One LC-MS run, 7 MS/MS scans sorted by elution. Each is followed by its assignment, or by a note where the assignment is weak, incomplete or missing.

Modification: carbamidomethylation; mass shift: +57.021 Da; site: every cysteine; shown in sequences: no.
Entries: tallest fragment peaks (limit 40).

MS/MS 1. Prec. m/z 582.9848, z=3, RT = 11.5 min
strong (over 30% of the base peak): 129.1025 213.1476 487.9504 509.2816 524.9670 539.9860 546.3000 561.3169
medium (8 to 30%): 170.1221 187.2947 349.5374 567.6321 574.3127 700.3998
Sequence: unidentified

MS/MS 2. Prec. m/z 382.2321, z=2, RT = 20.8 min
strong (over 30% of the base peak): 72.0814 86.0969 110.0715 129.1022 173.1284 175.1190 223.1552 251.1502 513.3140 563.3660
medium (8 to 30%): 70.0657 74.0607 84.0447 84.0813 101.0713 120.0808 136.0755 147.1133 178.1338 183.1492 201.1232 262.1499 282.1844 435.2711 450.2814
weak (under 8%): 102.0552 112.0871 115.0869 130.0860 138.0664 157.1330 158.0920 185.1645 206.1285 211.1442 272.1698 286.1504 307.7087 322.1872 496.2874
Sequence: HIPIAGR
Estimated probability: 40%
Explained peaks: 70.0657 [imm(P)], 86.0969 [imm(L/I)], 110.0715 [imm(H)], 112.0871 [imm(R-NH3)], 158.0920 [y1-NH3+], 175.1190 [y1+], 183.1492 [int(IP-CO)], 211.1442 [int(IP)], 223.1552 [a2+], 251.1502 [b2+], 286.1504 [y3-NH3+], 496.2874 [y5-NH3+], 513.3140 [y5+]

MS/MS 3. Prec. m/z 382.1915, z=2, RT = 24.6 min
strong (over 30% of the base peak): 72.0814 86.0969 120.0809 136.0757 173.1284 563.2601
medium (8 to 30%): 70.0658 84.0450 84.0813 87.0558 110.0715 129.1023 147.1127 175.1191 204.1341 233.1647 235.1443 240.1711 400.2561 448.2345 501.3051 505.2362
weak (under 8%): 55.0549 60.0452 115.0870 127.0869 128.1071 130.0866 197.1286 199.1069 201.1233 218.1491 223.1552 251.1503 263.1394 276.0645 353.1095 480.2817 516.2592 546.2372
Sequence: TVCNAAK
Estimated probability: 30%
Explained peaks: 72.0814 [imm(V)], 84.0813 [imm(K-NH3)], 87.0558 [imm(N)], 129.1023 [y1-H2O+], 130.0866 [y1-NH3+], 147.1127 [y1+], 173.1284 [a2+], 201.1233 [b2+], 218.1491 [y2+], 546.2372 [b5+], 563.2601 [y5+]

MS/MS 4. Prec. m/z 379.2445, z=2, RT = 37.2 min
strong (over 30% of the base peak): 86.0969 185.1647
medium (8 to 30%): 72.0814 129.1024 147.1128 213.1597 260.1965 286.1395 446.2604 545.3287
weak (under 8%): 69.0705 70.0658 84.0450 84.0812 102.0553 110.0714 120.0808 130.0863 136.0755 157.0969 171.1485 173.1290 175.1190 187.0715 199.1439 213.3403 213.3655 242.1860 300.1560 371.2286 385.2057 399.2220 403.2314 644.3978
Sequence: IVVGEIK
Estimated probability: 90%
Explained peaks: 72.0814 [imm(V)], 84.0450 [imm(E-H2O)], 84.0812 [imm(K-NH3)], 86.0969 [imm(L/I)], 102.0553 [imm(E)], 129.1024 [y1-H2O+], 130.0863 [y1-NH3+], 147.1128 [y1+], 157.0969 [int(VG)], 171.1485 [int(VV-CO)], 185.1647 [a2+], 187.0715 [int(GE)], 199.1439 [int(VV)], 213.1597 [b2+], 242.1860 [y2-H2O+], 260.1965 [y2+], 286.1395 [int(VGE)], 300.1560 [int(GEI)], 371.2286 [y3-H2O+], 385.2057 [int(VVGE)], 399.2220 [int(VGEI)], 446.2604 [y4+], 545.3287 [y5+], 644.3978 [y6+]

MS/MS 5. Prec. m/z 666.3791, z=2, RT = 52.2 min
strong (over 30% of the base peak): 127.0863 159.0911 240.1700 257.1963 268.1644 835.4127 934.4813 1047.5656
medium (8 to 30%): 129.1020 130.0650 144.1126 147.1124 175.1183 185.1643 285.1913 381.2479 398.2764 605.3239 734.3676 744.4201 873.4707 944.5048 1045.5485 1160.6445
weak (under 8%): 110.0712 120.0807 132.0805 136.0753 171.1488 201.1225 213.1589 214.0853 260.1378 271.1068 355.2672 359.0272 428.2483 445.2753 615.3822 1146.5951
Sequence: KGVLNCLMIGVK
Estimated probability: 45%
Explained peaks: 129.1020 [y1-H2O+], 147.1124 [y1+], 257.1963 [a3+], 268.1644 [b3-NH3+], 285.1913 [b3+], 381.2479 [b4-NH3+], 398.2764 [b4+], 934.4813 [y8+], 1047.5656 [y9+]
Another precursor seems to contribute: WTTAEEAVQGIK (2+, m/z 666.84): 445.2753 [y4+], 615.3822 [y6+], 744.4201 [y7+], 873.4707 [y8+], 944.5048 [y9+], 1045.5485 [y10+], 1146.5951 [y11+]

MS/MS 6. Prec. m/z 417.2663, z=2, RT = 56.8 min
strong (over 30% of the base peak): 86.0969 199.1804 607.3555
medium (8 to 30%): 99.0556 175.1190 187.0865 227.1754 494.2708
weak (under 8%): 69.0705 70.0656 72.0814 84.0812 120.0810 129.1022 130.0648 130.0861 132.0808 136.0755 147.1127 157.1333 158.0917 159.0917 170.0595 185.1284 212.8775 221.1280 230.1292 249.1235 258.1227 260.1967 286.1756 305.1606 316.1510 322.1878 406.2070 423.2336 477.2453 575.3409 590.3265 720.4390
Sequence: IILATFR
Estimated probability: 98%
Explained peaks: 86.0969 [imm(L/I)], 120.0810 [imm(F)], 157.1333 [int(LA-CO)], 158.0917 [y1-NH3+], 175.1190 [y1+], 185.1284 [int(LA)], 199.1804 [a2+], 221.1280 [int(TF-CO)], 227.1754 [b2+], 249.1235 [int(TF)], 286.1756 [int(LAT)], 305.1606 [y2-NH3+], 322.1878 [y2+], 406.2070 [y3-NH3+], 423.2336 [y3+], 477.2453 [y4-NH3+], 494.2708 [y4+], 590.3265 [y5-NH3+], 607.3555 [y5+], 720.4390 [y6+]

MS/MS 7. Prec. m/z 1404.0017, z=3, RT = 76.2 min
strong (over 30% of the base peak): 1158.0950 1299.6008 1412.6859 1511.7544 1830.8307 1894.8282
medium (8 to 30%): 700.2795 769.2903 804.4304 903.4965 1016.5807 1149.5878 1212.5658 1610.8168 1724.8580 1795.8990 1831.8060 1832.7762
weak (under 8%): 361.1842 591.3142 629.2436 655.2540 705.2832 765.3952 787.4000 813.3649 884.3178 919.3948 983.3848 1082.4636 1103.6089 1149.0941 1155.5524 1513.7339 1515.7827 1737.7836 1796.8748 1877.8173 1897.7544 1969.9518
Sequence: unknown

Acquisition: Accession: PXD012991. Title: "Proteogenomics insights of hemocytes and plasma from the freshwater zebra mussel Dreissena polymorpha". Sample origin: Dreissena polymorpha. The proteins had been digested by trypsin. For these measurements the instrument was Q Exactive.